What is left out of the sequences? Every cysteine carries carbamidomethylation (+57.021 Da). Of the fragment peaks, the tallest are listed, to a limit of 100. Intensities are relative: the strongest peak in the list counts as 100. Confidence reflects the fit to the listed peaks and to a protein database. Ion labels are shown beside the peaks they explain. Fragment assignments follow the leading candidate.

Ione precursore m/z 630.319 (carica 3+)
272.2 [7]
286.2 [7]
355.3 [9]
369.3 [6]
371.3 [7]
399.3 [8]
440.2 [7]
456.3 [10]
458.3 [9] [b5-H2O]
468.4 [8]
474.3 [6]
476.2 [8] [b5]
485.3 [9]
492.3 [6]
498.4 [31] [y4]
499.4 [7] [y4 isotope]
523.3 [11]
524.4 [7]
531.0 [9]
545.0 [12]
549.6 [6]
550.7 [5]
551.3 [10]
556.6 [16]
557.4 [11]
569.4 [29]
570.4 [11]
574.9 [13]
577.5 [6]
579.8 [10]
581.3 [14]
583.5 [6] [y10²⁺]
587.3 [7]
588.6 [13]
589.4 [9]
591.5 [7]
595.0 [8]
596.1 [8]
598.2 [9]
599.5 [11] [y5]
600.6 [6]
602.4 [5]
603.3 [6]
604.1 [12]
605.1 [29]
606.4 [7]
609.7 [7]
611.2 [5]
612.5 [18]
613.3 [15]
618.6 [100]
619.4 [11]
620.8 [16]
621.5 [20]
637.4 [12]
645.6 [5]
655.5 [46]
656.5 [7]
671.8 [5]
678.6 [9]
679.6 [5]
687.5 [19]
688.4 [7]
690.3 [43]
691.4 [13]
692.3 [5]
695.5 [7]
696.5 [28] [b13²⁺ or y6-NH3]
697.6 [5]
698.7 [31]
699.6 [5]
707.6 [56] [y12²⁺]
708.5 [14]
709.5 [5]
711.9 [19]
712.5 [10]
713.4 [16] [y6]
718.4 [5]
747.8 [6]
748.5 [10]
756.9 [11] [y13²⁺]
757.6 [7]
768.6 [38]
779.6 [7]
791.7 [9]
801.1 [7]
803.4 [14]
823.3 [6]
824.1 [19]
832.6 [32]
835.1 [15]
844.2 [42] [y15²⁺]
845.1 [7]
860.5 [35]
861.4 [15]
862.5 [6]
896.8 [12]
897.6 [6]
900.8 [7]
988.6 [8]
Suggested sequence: SDSSVFTSHDLNTPIIR, probability 99%
Formula: C81H129N23O29 | Calculated mass: 1887.9327 Da | Matched intensity: 17% | Bond coverage: 7 of 16 | Taxon: Magallana gigas | Residues the ladder does not order: S1-D2, F6-T7, S8-L11, P14-R17

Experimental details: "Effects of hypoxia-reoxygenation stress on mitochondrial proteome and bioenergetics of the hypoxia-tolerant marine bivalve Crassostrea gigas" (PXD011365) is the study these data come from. The sample derives from Magallana gigas. Sample details: material: gill mitochondria; extract: phosphoprotein-enriched mitochondrial proteins. The proteins underwent trypsin digestion. Low-resolution MS/MS; allow 0.5 m/z on fragment masses.